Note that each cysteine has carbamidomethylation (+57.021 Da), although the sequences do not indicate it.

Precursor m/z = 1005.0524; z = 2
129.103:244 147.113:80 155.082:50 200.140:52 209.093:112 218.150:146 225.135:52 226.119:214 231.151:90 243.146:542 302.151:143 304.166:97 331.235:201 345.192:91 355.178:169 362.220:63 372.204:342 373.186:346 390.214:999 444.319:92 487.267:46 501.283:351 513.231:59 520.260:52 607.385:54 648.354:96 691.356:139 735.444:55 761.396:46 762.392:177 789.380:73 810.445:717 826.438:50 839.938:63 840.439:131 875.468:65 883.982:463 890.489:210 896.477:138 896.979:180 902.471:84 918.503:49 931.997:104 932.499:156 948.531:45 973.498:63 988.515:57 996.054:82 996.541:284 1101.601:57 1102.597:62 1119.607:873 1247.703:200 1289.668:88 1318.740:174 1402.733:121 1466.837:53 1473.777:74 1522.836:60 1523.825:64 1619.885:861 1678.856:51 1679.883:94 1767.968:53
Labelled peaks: y1 = 147.113, y2 = 218.150, y3 = 331.235, y4 = 444.319, y5 = 607.385, y6 = 735.444, y10 = 1119.607, y11 = 1247.703, y12 = 1318.740, y14 = 1522.836, y15 = 1619.885, y15 2+ = 810.445, y16 2+ = 883.982, b2 = 243.146, b3 = 390.214, b4 = 487.267, b6 = 691.356, b7 = 762.392, b8 = 890.489, b15 = 1678.856, b15 2+ = 839.938, b16 2+ = 896.477, b17 2+ = 931.997, y1-H2O = 129.103, y2-H2O = 200.140, y10-H2O = 1101.601, y16-NH3 2+ = 875.468, b2-H2O = 225.135, b2-NH3 = 226.119, b3-H2O = 372.204, b3-NH3 = 373.186, a3 = 362.220, precursor-NH3 2+ = 996.541, int(PG) = 155.082, int(FPG) = 302.151, int(PGFAK) = 501.283, int(PGTEQ) = 513.231, b16 2+ isotope = 896.979, b17 2+ isotope = 932.499, y10-H2O isotope = 1102.597
Best match: NKFPGFAKPGTEQYLLAK
Confidence in the match: almost certain
Monoisotopic mass: 2008.0782 Da | Bond coverage: 12 of 17 | Measured neutral mass: 2008.090 Da | Order not shown by the fragments: N1-K2, G5-F6, P9-E12

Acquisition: The biological material was derived from Homo sapiens. Method used for fragmentation: HCD.